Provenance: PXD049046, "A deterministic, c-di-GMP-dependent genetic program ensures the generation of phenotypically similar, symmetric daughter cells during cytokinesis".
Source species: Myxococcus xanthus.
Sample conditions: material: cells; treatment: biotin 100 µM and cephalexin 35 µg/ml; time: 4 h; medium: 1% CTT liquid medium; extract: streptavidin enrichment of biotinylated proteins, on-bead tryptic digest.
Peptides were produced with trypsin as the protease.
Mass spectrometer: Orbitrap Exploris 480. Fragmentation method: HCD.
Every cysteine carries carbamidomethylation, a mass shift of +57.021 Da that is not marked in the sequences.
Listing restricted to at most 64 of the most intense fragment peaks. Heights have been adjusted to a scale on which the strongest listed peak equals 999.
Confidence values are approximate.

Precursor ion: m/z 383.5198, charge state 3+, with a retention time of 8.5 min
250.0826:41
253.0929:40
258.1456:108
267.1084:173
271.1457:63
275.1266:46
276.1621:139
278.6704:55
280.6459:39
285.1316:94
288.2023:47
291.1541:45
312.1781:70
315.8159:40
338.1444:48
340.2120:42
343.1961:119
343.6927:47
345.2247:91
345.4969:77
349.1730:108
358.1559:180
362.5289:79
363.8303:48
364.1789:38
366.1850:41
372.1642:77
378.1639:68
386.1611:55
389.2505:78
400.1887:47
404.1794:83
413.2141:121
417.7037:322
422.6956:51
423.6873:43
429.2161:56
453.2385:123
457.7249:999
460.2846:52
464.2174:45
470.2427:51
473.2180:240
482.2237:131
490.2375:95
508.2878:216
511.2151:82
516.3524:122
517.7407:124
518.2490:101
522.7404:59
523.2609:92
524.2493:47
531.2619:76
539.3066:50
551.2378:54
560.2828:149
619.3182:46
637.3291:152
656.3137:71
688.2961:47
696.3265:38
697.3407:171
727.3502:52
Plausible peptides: {"SFGGDEGRPAR": "99%"}
Modified residues: none
Formula: C47H73N17O17
Explained intensity: 21%
Backbone bonds with an ion: 5 of 10
Neutral mass: 1147.538 Da
Explained peaks:
250.0826:41 "?"
253.0929:40 "?"
258.1456:108 "?"
267.1084:173 "?"
271.1457:63 "?"
275.1266:46 "?"
276.1621:139 "?"
278.6704:55 "y5++"
280.6459:39 "?"
285.1316:94 "?"
288.2023:47 "?"
291.1541:45 "?"
312.1781:70 "?"
315.8159:40 "?"
338.1444:48 "?"
340.2120:42 "?"
343.1961:119 "y6++"
343.6927:47 "?"
345.2247:91 "?"
345.4969:77 "?"
349.1730:108 "?"
358.1559:180 "?"
362.5289:79 "?"
363.8303:48 "?"
364.1789:38 "?"
366.1850:41 "?"
372.1642:77 "?"
378.1639:68 "?"
386.1611:55 "?"
389.2505:78 "?"
400.1887:47 "?"
404.1794:83 "?"
413.2141:121 "?"
417.7037:322 "?"
422.6956:51 "?"
423.6873:43 "?"
429.2161:56 "y8++"
453.2385:123 "?"
457.7249:999 "y9++"
460.2846:52 "?"
464.2174:45 "?"
470.2427:51 "?"
473.2180:240 "?"
482.2237:131 "?"
490.2375:95 "?"
508.2878:216 "?"
511.2151:82 "?"
516.3524:122 "?"
517.7407:124 "?"
518.2490:101 "?"
522.7404:59 "?"
523.2609:92 "?"
524.2493:47 "?"
531.2619:76 "y10++"
539.3066:50 "y5-NH3"
551.2378:54 "?"
560.2828:149 "?"
619.3182:46 "?"
637.3291:152 "?"
656.3137:71 "?"
688.2961:47 "?"
696.3265:38 "?"
697.3407:171 "?"
727.3502:52 "?"